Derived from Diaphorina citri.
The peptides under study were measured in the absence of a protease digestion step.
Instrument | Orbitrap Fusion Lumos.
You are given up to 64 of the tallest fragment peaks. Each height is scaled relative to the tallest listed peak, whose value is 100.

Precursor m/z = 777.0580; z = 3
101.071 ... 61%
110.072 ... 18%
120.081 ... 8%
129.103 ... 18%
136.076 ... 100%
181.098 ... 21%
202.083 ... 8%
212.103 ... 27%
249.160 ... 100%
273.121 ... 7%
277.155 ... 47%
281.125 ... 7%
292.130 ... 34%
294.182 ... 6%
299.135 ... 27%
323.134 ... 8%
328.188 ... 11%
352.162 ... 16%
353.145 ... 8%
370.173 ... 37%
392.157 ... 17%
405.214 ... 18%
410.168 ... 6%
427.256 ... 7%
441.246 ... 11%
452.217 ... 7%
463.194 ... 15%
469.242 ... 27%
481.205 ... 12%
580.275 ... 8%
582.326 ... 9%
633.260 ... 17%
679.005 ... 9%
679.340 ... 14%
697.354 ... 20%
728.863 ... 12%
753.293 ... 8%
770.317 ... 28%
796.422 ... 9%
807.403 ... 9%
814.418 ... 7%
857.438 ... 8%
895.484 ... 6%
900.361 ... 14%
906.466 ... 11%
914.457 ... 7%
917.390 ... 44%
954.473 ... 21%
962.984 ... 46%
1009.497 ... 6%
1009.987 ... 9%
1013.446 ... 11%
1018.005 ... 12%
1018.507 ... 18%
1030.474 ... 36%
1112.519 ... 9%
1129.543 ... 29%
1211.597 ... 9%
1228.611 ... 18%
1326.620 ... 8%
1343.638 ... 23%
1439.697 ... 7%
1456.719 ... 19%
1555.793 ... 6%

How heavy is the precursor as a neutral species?
Evaluating 3 × (m/z − 1.00728) gives 2328.152 Da.

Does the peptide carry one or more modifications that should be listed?
Nope.

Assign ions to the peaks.
633.260 = y5 | 770.317 = y6 +H | 917.390 = y7 +F | 1030.474 = y8 +I | 1129.543 = y9 +V | 1228.611 = y10 +V | 1343.638 = y11 +D | 1456.719 = y12 +L | 728.863 = y12++ | 1555.793 = y13 +V | 857.438 = y15++ +SA | 914.457 = y16++ +N | 962.984 = y17++ +P | 277.155 = b2 +IY | 405.214 = b3 +Q | 753.293 = y6-NH3 | 900.361 = y7-NH3 | 1013.446 = y8-NH3 | 1112.519 = y9-NH3 | 1326.620 = y11-NH3 | 1439.697 = y12-NH3 | 954.473 = y17-NH3++ | 1018.005 = y18-H2O++ | 1018.507 = y18-NH3++ | 249.160 = a2 | 202.083 = internal-NS | 212.103 = internal-PN | 273.121 = internal-NSA | 281.125 = internal-PNS-H2O | 292.130 = internal-YQ | 299.135 = internal-PNS | 328.188 = internal-VLD | 370.173 = internal-PNSA | 427.256 = internal-VLDV | 469.242 = internal-PNSAV | 582.326 = internal-PNSAVL | 101.071 = immonium Q | 110.072 = immonium H | 120.081 = immonium F | 136.076 = immonium Y

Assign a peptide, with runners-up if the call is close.
IYQPNSAVLDVVIFHRDDNN, secure

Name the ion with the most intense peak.
Peak m/z 249.160 -> a2: the first 2 residues (IY), charge 1+, minus CO.

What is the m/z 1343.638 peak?
At m/z 1343.638: y11, corresponding to the last 11 residues (DVVIFHRDDNN), charge 1+.

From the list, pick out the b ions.
b2 and b3.

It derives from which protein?
Allergen Cr-PI (LOC103514781, A0A1S4EI64), residues 995 to 1014.